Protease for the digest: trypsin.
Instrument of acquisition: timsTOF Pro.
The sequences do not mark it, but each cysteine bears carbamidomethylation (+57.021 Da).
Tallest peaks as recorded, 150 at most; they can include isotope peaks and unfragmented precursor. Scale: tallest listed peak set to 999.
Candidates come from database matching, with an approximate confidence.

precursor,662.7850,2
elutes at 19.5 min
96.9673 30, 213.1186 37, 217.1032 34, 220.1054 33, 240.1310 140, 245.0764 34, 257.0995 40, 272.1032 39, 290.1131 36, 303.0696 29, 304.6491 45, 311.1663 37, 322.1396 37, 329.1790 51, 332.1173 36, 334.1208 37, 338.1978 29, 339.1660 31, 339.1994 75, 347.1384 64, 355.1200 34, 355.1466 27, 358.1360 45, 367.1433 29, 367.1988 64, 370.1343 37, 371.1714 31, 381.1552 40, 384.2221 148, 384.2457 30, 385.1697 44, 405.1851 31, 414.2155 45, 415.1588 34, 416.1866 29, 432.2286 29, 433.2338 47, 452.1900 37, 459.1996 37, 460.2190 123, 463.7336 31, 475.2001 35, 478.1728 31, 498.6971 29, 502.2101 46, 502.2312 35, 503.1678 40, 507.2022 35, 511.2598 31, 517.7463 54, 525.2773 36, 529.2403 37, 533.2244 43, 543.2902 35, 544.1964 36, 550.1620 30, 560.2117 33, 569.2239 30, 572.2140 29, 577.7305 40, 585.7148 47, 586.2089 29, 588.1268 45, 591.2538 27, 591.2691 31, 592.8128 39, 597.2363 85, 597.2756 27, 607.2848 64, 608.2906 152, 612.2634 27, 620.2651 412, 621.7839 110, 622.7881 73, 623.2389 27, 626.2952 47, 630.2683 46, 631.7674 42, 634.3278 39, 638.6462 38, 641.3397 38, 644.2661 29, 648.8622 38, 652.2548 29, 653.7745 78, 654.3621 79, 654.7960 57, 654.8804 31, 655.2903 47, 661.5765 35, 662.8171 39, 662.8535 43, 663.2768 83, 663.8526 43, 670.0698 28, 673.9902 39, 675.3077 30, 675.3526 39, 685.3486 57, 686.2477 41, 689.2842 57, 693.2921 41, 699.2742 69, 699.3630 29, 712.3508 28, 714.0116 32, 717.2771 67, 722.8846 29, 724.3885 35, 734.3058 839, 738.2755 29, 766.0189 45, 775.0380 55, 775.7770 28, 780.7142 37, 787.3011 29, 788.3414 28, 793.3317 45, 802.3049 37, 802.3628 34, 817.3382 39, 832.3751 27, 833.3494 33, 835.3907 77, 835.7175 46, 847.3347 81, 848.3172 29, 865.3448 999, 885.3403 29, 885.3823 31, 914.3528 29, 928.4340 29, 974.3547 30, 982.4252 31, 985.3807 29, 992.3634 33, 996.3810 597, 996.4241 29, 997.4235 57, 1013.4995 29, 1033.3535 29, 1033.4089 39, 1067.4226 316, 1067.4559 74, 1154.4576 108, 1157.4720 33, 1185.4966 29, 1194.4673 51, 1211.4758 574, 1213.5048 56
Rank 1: IGSAMMNSQDDR
Estimated probability: 0.99
Formula: C50H85N17O21S2 | Calculated monoisotopic mass: 1323.5547 Da | Precursor mass error: +0.5 ppm | Explained intensity: 48% | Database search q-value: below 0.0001
Fragment assignments:
240.1310: b3-18
311.1663: b4-18
329.1790: b4
347.1384: internal GSAM
432.2286: a5
460.2190: b5
498.6971: y8^2+
533.2244: y4
569.2239: y10-17^2+
577.7305: y10^2+
591.2691: b6
597.2363: y11-18^2+
620.2651: y5
653.7745: p-18^2+
717.2771: y6-17
734.3058: y6
847.3347: y7-18
848.3172: y7-17
865.3448: y7
996.3810: y8
1067.4226: y9
1154.4576: y10
1194.4673: y11-17
1211.4758: y11